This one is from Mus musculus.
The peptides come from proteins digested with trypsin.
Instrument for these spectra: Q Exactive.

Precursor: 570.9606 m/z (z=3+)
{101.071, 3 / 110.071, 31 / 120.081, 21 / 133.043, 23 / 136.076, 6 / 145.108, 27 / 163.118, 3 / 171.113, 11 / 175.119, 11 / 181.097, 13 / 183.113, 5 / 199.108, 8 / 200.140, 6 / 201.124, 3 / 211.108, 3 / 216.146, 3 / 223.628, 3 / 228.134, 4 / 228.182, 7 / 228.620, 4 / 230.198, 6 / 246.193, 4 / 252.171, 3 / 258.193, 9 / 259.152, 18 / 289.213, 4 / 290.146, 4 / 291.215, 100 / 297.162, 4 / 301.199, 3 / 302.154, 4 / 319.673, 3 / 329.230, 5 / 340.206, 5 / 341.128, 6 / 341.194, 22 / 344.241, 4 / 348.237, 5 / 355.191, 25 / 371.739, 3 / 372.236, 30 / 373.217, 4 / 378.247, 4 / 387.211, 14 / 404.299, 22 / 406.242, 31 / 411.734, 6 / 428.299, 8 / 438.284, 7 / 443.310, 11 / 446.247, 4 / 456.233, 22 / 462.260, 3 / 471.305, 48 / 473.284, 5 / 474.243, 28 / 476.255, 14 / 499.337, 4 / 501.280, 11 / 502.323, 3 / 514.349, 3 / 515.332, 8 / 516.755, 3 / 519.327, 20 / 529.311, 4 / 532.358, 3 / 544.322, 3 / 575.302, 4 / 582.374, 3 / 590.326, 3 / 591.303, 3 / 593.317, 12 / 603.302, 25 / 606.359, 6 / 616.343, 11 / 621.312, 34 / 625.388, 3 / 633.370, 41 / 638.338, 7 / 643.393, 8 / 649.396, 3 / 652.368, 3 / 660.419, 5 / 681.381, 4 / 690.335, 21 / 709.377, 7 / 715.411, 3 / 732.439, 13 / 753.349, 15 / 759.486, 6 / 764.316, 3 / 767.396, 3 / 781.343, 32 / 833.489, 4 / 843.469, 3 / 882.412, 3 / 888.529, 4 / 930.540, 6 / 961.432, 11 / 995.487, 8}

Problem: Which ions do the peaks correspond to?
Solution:
- 291.215: y1
- 406.242: y2
- 519.327: y3
- 633.370: y4
- 732.439: y5
- 833.489: y6
- 930.540: y7
- 259.152: b1
- 387.211: b2
- 474.243: b3
- 621.312: b4
- 781.343: b5
- 616.343: y4-NH3
- 715.411: y5-NH3
- 456.233: b3-H2O
- 603.302: b4-H2O
- 764.316: b5-NH3
- 961.432: b7-H2O
- 446.247: a3
- 593.317: a4
- 753.349: a5
- 171.113: int. PT-CO
- 181.097: int. PT-H2O
- 183.113: int. TV-H2O
- 199.108: int. PT
- 200.140: int. NL-CO
- 201.124: int. TV
- 228.134: int. NL
- 101.071: imm Q
- 120.081: imm F
- 133.043: imm C(cam)
- 145.108: intact tag

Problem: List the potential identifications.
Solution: (+144.10)-NQSFC(+57.02)PTVNLDK(+144.10) 99%

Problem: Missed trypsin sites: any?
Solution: No missed cleavages.

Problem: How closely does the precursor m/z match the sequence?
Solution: From the calculated m/z, 570.9623, an error of -3.0 ppm follows.